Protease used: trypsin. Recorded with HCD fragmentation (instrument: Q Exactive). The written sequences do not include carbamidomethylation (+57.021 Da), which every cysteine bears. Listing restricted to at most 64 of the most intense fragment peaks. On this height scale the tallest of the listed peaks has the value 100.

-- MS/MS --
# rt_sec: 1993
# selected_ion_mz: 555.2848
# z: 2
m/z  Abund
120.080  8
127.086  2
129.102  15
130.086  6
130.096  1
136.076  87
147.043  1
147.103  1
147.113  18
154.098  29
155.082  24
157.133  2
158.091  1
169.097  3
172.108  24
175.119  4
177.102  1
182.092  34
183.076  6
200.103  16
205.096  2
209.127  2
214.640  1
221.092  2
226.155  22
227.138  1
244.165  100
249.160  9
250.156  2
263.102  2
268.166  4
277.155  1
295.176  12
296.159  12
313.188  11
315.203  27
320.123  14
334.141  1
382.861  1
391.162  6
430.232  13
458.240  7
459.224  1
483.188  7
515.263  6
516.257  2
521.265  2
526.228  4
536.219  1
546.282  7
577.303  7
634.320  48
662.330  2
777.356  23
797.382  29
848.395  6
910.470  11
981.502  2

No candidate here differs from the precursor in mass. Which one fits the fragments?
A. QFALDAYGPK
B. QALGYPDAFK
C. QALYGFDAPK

Candidate C, QALYGFDAPK.

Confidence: high
Fragment assignments: Imm-F 120.08 | y1-H2O 129.10 | y1-NH3 130.09 | Imm-Y 136.08 | y1 147.11 | internal-AP 169.10 | a2 172.11 | internal-GF-CO 177.10 | b2-H2O 182.09 | b2-NH3 183.08 | b2 200.10 | internal-GF 205.10 | internal-YG 221.09 | y2-H2O 226.16 | y2-NH3 227.14 | y2 244.17 | internal-LY-CO 249.16 | internal-FD 263.10 | internal-LY 277.16 | b3-H2O 295.18 | b3-NH3 296.16 | b3 313.19 | y3 315.20 | internal-GFD 320.12 | internal-FDA 334.14 | internal-GFDA 391.16 | y4 430.23 | b4-H2O 458.24 | b4-NH3 459.22 | internal-YGFD 483.19 | b5-H2O 515.26 | p-H2O++ 546.28 | y5 577.30 | y6 634.32 | b6-H2O 662.33 | b7-H2O 777.36 | y7 797.38 | b8-H2O 848.40 | y8 910.47 | y9 981.50